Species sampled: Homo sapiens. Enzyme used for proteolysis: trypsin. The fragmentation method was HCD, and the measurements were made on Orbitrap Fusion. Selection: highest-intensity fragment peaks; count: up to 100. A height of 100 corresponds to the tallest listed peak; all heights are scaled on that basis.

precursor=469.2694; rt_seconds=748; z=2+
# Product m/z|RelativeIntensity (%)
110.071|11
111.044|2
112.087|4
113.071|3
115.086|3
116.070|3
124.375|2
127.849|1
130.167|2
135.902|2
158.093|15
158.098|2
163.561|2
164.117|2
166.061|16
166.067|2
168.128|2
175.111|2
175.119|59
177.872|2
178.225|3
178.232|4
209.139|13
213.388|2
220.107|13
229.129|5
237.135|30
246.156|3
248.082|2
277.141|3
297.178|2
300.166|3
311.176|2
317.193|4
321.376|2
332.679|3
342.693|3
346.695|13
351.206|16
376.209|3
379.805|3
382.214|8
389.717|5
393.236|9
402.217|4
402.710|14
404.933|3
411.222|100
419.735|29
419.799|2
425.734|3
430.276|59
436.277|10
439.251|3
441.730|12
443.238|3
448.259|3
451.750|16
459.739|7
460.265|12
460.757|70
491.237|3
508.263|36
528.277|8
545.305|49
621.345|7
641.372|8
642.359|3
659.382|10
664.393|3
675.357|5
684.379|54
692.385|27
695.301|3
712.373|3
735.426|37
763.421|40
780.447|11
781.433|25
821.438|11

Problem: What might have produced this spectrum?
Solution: VHRDLAAR
Confidence: near certain

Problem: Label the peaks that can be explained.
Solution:
ion	m/z
y1	175.119
y2	246.156
y3	317.193
y4	430.276
y5	545.305
y6^2+	351.206
y7^2+	419.735
b2	237.135
b3	393.236
b4	508.263
b5	621.345
b5^2+	311.176
b6	692.385
b6^2+	346.695
b7	763.421
b7^2+	382.214
y1-17	158.093
y2-17	229.129
y3-17	300.166
y5-17	528.277
y6-17	684.379
y6-17^2+	342.693
y7-17	821.438
y7-17^2+	411.222
b3-17	376.209
b4-17	491.237
b6-17	675.357
a2	209.139
a6	664.393
a7	735.426
p-18^2+	460.265
p-17^2+	460.757
imm(H)	110.071
imm(R-17)	112.087

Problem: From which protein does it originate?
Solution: Epidermal growth factor receptor (EGFR, P00533), residues 834 to 841; the same sequence is also encoded elsewhere (other genes: 31).

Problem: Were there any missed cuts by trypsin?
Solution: n = 1; after R3.